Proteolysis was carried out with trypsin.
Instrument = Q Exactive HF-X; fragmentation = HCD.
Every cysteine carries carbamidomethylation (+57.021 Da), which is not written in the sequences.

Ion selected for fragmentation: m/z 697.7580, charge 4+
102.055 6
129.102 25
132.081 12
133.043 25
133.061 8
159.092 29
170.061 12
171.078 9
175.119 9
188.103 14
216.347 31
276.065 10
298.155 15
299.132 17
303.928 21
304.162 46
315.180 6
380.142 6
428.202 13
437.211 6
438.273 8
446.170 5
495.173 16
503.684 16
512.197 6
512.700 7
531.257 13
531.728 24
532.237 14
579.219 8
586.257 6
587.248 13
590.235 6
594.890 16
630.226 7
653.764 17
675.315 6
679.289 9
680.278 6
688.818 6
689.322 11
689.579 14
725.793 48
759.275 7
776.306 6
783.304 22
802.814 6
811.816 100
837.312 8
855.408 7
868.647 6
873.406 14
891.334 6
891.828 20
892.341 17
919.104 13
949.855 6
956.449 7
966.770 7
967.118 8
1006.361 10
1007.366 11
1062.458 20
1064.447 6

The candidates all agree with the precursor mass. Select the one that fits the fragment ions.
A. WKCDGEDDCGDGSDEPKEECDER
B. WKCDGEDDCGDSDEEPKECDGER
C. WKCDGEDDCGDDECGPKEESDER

Answer: A

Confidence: 99%
Peaks accounted for: 102.055 E immonium | 133.043 C(cam) immonium | 159.092 W immonium | 175.119 y1 | 276.065 int(CD) | 298.155 b2-NH3 | 304.162 y2 | 315.180 b2 | 380.142 b6-NH3²⁺ | 446.170 b7²⁺ | 495.173 b8-NH3²⁺ | 503.684 b8²⁺ | 531.728 y8²⁺ | 579.219 y4 | 587.248 y9-H2O²⁺ | 590.235 b4 | 594.890 y15³⁺ | 630.226 b5-NH3 | 653.764 y10²⁺ | 725.793 y12²⁺ | 759.275 b6-NH3 | 776.306 b6 | 783.304 y13²⁺ | 802.814 y14-H2O²⁺ | 811.816 y14²⁺ | 837.312 y6 | 891.334 b7 | 891.828 y15²⁺ | 1006.361 b8 | 1007.366 b8 13C | 1062.458 y8